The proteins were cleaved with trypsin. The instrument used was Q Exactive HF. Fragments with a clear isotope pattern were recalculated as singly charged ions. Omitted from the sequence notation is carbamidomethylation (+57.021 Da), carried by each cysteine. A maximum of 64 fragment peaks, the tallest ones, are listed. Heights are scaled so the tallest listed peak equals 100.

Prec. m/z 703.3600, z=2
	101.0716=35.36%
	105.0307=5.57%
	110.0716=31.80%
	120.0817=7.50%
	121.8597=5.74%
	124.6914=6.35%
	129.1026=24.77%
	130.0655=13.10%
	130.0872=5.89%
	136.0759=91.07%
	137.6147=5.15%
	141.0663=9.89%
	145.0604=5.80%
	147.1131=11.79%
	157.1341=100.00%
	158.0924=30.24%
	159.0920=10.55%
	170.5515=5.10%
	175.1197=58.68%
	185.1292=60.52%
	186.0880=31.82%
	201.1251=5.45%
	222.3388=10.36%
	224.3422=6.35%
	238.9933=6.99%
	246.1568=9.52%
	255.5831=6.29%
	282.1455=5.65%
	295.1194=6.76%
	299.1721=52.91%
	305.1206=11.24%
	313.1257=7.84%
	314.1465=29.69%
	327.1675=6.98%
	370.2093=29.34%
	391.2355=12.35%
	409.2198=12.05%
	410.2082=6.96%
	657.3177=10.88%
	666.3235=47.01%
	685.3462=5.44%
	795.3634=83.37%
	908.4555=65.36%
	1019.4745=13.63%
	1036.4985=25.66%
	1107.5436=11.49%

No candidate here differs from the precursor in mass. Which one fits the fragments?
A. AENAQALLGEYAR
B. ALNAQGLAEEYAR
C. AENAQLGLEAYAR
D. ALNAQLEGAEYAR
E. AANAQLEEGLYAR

It's D: ALNAQLEGAEYAR. A count of matched b and y ions gives 3 for A, 9 for B, 3 for C, 11 for D and 3 for E.

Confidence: very strong
Assigned peaks:
imm(Q): 101.0716
imm(Y): 136.0759
a2: 157.1341
y1-NH3: 158.0924
y1: 175.1197
b2: 185.1292
int. NA: 186.0880
y2: 246.1568
b3-NH3: 282.1455
b3: 299.1721
int. NAQ: 314.1465
b4: 370.2093
y3: 409.2198
y6: 666.3235
y7: 795.3634
y8: 908.4555
y9-NH3: 1019.4745
y9: 1036.4985
y10: 1107.5436